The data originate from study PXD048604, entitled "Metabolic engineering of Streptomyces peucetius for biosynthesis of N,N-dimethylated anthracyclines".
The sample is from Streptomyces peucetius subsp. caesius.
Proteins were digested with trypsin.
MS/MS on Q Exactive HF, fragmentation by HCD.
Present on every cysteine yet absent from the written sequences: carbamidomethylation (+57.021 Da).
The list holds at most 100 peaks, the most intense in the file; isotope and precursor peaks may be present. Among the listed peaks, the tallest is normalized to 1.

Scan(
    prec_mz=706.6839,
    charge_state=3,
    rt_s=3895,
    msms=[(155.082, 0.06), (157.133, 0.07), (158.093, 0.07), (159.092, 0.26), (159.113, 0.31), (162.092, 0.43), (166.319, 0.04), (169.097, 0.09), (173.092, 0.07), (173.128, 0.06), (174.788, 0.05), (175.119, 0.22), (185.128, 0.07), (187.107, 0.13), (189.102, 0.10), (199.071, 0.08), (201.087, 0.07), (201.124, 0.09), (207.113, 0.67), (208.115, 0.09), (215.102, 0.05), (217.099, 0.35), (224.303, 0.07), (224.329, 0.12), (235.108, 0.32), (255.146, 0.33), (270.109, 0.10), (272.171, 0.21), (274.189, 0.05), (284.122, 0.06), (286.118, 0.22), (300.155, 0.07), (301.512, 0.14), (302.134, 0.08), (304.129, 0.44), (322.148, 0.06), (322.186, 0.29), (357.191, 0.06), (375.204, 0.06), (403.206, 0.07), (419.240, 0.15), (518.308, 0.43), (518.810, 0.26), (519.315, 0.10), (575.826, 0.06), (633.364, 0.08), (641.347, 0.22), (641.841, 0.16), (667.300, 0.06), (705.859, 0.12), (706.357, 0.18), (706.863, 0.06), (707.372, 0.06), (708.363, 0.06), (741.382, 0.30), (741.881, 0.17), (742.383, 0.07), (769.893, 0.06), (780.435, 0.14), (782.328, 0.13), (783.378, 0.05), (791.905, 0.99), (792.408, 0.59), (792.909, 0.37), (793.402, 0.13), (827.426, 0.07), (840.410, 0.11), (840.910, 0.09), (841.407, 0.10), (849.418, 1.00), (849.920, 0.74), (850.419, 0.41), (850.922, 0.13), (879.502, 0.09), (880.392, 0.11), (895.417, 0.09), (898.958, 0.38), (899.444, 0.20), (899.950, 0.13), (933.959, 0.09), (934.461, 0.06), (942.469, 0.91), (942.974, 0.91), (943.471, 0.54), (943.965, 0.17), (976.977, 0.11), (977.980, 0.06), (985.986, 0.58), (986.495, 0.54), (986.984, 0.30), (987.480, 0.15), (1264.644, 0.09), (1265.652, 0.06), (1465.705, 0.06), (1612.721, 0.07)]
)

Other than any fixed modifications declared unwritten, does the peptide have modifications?
Nope.

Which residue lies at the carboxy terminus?
Arginine [R].

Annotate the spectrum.
175.119 y1 +R, 272.171 y2 +P, 419.240 y3 +F, 633.364 y5 +TL, 780.435 y6 +F, 879.502 y7 +V, 518.308 y8^2 +R, 575.826 y9^2 +D, 641.347 y10^2 +M, 741.382 y12^2 +AE, 791.905 y13^2 +T, 849.418 y14^2 +D, 898.958 y15^2 +V, 942.469 y16^2 +S, 985.986 y17^2 +S, 235.108 b2 +FS, 158.093 y1-17, 255.146 y2-17, 1264.644 y10-17, 840.410 y14-18^2, 933.959 y16-17^2, 976.977 y17-18^2, 217.099 b2-18, 304.129 b3-18, 207.113 a2, 155.082 internal TA-18, 159.113 internal SV-28, 169.097 internal SV-18, 173.092 internal TA, 187.107 internal SV, 201.087 internal AE, 215.102 internal VD, 284.122 internal SVD-18, 302.134 internal SVD, 208.115 a2 isotope, 518.810 y8^2 isotope, 519.315 y8^2 2nd isotope, 741.881 y12^2 isotope, 742.383 y12^2 2nd isotope, 792.408 y13^2 isotope, 792.909 y13^2 2nd isotope, 840.910 y14-18^2 isotope, 841.407 y14-18^2 2nd isotope, 849.920 y14^2 isotope, 850.419 y14^2 2nd isotope, 850.922 y14^2 3rd isotope, 934.461 y16-17^2 isotope, 942.974 y16^2 isotope, 943.471 y16^2 2nd isotope, 943.965 y16^2 3rd isotope, 986.495 y17^2 isotope, 1265.652 y10-17 isotope

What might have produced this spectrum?
FSSVDTAEMDRVFTLFPR
Conf.: 99%

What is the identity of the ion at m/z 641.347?
Peak m/z 641.347 -> y10^2: the last 10 residues (MDRVFTLFPR), charge 2+.

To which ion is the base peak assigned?
What appears at m/z 849.418 is y14^2, namely the last 14 residues (DTAEMDRVFTLFPR), charge 2+.

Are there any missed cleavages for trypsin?
Missed after R11; count 1.

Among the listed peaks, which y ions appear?
y1, y2, y3, y5, y6, y7, y8, y9, y10, y12, y13, y14, y15, y16 and y17.